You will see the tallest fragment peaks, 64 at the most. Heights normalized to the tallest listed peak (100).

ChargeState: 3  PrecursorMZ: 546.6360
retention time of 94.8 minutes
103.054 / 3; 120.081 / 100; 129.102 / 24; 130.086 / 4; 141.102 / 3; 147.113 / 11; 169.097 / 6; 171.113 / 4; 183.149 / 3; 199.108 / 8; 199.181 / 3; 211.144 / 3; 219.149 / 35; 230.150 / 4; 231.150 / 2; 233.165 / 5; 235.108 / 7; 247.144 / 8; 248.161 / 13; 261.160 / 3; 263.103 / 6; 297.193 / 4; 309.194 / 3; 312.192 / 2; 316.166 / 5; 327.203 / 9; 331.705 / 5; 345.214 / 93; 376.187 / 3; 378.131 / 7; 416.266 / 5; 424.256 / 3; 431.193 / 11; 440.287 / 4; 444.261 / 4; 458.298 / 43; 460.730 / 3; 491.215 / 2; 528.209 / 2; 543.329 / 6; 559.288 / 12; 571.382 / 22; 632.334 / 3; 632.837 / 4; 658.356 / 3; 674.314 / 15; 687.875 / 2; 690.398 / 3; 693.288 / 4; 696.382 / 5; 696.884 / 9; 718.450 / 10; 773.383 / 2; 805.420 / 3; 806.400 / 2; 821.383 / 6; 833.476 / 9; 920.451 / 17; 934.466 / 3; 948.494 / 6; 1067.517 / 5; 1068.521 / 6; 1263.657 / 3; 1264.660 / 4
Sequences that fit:
1. FVKPAFDDFILPTK (99%)
Mods: none
Molecular formula: C81H120N16O20
Calculated mass: 1636.8865 Da
Precursor mass error: -0.2 ppm
Explained intensity: 87%
Backbone bonds with an ion: 11 of 13
Source protein: Uridine kinase-like protein 4 (UKL4, O65583)
Position in protein: 207-220
Protein's organism: Arabidopsis thaliana
Neutral mass: 1636.886 Da
Peak identities: 120.081 [F immonium], 129.102 [y1-H2O], 130.086 [y1-NH3], 141.102 [internal PA-CO], 147.113 [y1], 169.097 [internal PA], 171.113 [internal PT-CO], 183.149 [internal LP-CO], 199.108 [internal PT], 211.144 [internal LP], 219.149 [a2], 230.150 [y2-H2O], 233.165 [internal FI-CO], 235.108 [internal FD-CO], 247.144 [b2], 248.161 [y2], 261.160 [internal FI], 263.103 [internal FD], 297.193 [internal KPA], 312.192 [internal LPT], 316.166 [internal PAF], 327.203 [y3-H2O], 345.214 [y3], 376.187 [internal DFI], 378.131 [internal FDD], 431.193 [internal PAFD], 440.287 [y4-H2O], 444.261 [internal KPAF], 458.298 [y4], 460.730 [b8 2+], 491.215 [internal DDFI], 543.329 [b5], 571.382 [y5], 632.334 [y11 2+], 632.837 [y11 2+ 13C], 687.875 [y12-NH3 2+], 690.398 [b6], 693.288 [internal PAFDDF], 696.382 [y12 2+], 718.450 [y6], 805.420 [b7], 833.476 [y7], 920.451 [b8], 1067.517 [b9], 1068.521 [b9 13C], 1263.657 [y11], 1264.660 [y11 13C]

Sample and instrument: This sample is of Arabidopsis thaliana origin. Recorded for this sample: genotype: DCS3 overexpression (HA tag); treatment: immunoprecipitation bait DCS3 (HA tag). Enzymatic digestion was performed using trypsin. Peptides were fragmented with HCD and the spectra were recorded on Orbitrap Fusion.